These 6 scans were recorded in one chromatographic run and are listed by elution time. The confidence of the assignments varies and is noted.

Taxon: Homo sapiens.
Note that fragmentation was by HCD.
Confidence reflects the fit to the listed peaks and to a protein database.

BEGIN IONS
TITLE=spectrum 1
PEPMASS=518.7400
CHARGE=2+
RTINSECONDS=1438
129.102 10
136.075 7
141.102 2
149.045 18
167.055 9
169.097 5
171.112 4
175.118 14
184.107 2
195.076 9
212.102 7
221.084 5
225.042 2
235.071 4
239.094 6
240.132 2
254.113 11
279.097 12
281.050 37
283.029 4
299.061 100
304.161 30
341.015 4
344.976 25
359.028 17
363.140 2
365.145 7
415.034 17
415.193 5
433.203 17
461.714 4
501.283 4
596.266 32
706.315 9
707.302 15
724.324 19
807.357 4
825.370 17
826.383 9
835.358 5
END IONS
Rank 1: NPTQYEER (confidence 0.90)
Molecular formula: C43H65N13O17 | Source protein: Integrin-linked kinase-associated serine/threonine phosphatase 2C (ILKAP, Q9H0C8) | Organism: Homo sapiens | Residues whose order the peaks leave open: none
Matched peaks:
  136.075 imm Y
  175.118 y1
  184.107 a2
  195.076 b2-NH3
  212.102 b2
  304.161 y2
  415.193 y3-H2O
  433.203 y3
  461.714 y7 2+
  596.266 y4
  706.315 y5-H2O
  707.302 y5-NH3
  724.324 y5
  807.357 y6-H2O
  825.370 y6

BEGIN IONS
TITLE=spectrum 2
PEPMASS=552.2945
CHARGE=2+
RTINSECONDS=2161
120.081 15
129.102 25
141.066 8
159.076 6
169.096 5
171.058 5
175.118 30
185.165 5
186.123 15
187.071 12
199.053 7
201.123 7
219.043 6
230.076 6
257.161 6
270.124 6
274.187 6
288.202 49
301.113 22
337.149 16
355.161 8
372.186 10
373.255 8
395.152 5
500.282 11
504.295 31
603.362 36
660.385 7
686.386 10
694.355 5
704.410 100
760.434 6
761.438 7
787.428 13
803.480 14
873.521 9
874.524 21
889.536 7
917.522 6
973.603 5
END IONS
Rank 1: ADNVTVMVVR (confidence 0.99)
Molecular formula: C46H82N14O15S | Source protein: Integrin-linked kinase-associated serine/threonine phosphatase 2C (ILKAP, Q9H0C8) | Organism: Homo sapiens | Residues whose order the peaks leave open: A1-D2
Matched peaks:
  159.076 a2
  175.118 y1
  187.071 b2
  201.123 int(VT)
  230.076 int(DN)
  257.161 y2-NH3
  274.187 y2
  301.113 b3
  373.255 y3
  504.295 y4
  603.362 y5
  704.410 y6
  803.480 y7
  917.522 y8

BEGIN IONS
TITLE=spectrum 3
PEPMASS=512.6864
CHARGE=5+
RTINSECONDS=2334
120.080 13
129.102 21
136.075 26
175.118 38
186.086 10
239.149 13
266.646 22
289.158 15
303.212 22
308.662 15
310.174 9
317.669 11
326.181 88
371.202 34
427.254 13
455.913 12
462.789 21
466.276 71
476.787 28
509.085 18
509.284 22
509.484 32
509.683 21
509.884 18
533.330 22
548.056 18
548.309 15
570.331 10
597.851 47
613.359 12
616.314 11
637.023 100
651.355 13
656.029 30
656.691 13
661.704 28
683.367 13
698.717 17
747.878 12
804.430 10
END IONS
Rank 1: VRDGRVLGVLEVSRSIGDGQYKR (confidence 0.90)
Molecular formula: C109H187N37O34 | Source protein: Integrin-linked kinase-associated serine/threonine phosphatase 2C (ILKAP, Q9H0C8) | Organism: Homo sapiens | Residues whose order the peaks leave open: V1-D3, G4-G8, V12-D18
Matched peaks:
  120.080 b2-NH3 2+
  136.075 imm Y
  175.118 y1
  186.086 int(GQ)
  239.149 b2-NH3
  289.158 y4-NH3 2+
  303.212 y2
  317.669 y5-NH3 2+
  326.181 y5 2+
  371.202 b3
  427.254 b8 2+
  455.913 y12 3+
  466.276 y3
  476.787 b9 2+
  509.085 p-H2O 5+
  509.284 p-NH3 5+
  509.484 p-NH3 5+ iso1
  509.683 p-NH3 5+ iso2
  509.884 p-NH3 5+ iso3
  533.330 b10 2+
  597.851 b11 2+
  637.023 b18 3+
  651.355 y5
  656.029 b19 3+
  683.367 y12 2+
  698.717 b20 3+
  747.878 y13 2+
  804.430 y14 2+

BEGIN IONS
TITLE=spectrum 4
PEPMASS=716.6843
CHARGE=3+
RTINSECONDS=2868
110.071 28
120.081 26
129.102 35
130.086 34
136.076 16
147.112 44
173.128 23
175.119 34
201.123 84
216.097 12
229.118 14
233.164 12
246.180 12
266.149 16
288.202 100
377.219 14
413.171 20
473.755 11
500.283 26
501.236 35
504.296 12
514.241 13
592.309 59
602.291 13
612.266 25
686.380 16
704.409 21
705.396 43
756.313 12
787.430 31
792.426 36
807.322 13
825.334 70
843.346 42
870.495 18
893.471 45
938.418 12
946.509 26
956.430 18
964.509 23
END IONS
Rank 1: DLPPASSGDSGSLATSISQMVK (confidence 0.90)
Molecular formula: C89H150N24O35S | Source protein: Integrin-linked kinase-associated serine/threonine phosphatase 2C (ILKAP, Q9H0C8) | Organism: Homo sapiens | Residues whose order the peaks leave open: D1-L2, P3-L13, S18-Q19
Matched peaks:
  129.102 y1-H2O
  130.086 y1-NH3
  147.112 y1
  201.123 a2
  229.118 b2
  246.180 y2
  266.149 int(PPA)
  377.219 y3
  473.755 y9-H2O 2+
  592.309 y5
  705.396 y6
  792.426 y7
  893.471 y8
  964.509 y9

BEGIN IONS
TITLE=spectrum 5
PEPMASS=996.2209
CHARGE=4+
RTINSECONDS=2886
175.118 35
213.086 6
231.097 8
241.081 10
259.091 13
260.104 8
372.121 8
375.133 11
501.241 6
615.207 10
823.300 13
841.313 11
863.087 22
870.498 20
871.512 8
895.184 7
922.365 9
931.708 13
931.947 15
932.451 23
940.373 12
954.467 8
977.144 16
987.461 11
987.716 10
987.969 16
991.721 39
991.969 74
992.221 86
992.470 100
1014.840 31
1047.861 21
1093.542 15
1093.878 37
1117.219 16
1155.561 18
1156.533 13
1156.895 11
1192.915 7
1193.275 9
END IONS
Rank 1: EEMQDAHVILNDITEEC(cam)RPPSSLITRVSYFAVFD (confidence 0.60); alternatively something unlisted (confidence 0.40)
Matched peaks:
  231.097 a2
  241.081 b2-H2O
  259.091 b2
  260.104 int(MQ)
  372.121 b3-H2O
  375.133 int(MQD)
  615.207 b5-H2O
  823.300 b7-H2O
  841.313 b7
  863.087 y22 3+
  922.365 b8-H2O
  940.373 b8
  977.144 y25 3+
  991.721 p-H2O 4+
  991.969 p-NH3 4+
  992.221 p-NH3 4+ iso1
  992.470 p-NH3 4+ iso2
  1014.840 y26 3+
  1047.861 y27 3+
  1093.542 y28 3+
  1093.878 y28 3+ iso1
  1117.219 y29 3+
  1155.561 y30 3+

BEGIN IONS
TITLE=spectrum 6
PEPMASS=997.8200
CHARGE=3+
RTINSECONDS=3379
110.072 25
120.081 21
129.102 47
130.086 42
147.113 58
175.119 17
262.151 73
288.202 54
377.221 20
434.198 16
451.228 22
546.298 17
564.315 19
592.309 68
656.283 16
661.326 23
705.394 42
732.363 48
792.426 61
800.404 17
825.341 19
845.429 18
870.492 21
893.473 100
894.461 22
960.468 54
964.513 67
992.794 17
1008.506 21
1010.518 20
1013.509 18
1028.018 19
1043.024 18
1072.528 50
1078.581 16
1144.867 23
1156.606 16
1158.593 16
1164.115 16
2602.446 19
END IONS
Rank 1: GSGGPLLFDDLPPASSGDSGSLATSISQMVK (confidence 0.90)
Molecular formula: C128H207N33O47S | Source protein: Integrin-linked kinase-associated serine/threonine phosphatase 2C (ILKAP, Q9H0C8) | Organism: Homo sapiens | Residues whose order the peaks leave open: G1-L11, P12-L22, S27-Q28, M29-V30
Matched peaks:
  120.081 imm F
  129.102 y1-H2O
  130.086 y1-NH3
  147.113 y1
  377.221 y3
  451.228 b6-H2O
  564.315 b7-H2O
  592.309 y5
  705.394 y6
  792.426 y7
  893.473 y8
  960.468 y20 2+
  964.513 y9
  1008.506 y21-NH3 2+
  1072.528 b11